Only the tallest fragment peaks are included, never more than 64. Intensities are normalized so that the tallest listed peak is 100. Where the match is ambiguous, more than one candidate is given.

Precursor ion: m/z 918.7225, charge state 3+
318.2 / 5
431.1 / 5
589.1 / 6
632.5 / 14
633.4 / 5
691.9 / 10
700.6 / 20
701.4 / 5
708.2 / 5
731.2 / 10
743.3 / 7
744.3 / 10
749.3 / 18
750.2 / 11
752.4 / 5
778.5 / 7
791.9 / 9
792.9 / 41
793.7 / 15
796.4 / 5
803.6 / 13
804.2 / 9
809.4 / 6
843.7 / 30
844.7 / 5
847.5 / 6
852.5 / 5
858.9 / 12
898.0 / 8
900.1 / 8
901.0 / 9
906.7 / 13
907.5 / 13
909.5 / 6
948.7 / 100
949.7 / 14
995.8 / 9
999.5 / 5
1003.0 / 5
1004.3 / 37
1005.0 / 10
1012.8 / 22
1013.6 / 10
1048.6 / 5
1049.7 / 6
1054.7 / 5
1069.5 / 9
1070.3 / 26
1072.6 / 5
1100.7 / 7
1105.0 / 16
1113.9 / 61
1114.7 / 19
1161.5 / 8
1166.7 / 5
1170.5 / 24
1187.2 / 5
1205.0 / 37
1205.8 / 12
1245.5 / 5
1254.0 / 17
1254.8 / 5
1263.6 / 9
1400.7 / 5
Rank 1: TM[Oxidation]S[Phospho]LSDQPLTSPHPYGGGGGGGGGGGGGSR
Assignment confidence: about even
Other possibilities: TM[Oxidation]SLS[Phospho]DQPLTSPHPYGGGGGGGGGGGGGSR (less likely); T[Phospho]M[Oxidation]SLSDQPLTSPHPYGGGGGGGGGGGGGSR (less likely)
Observed mass: 2753.146 Da
Peak annotations, taking the likeliest candidate:
  318.2 b_3-H3PO4
  431.1 b_4-H3PO4
  632.5 y_17^2
  691.9 y_18-H2O^2
  700.6 y_18^2
  731.2 b_6
  749.3 y_19^2
  792.9 y_20^2
  843.7 y_21^2
  900.1 y_22^2
  948.7 y_23^2
  1012.8 y_24^2
  1069.5 b_9
  1070.3 y_25^2
  1072.6 b_10-H3PO4
  1113.9 y_26^2
  1170.5 b_10
  1205.0 y_28-H3PO4^2
  1254.0 y_28^2
  1263.6 y_17
  1400.7 y_18

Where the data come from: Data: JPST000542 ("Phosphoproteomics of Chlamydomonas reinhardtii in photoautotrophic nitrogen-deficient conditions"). The peptides result from digestion with trypsin. These spectra were measured on LTQ Orbitrap. Expect fragment mass errors of up to 0.5 m/z.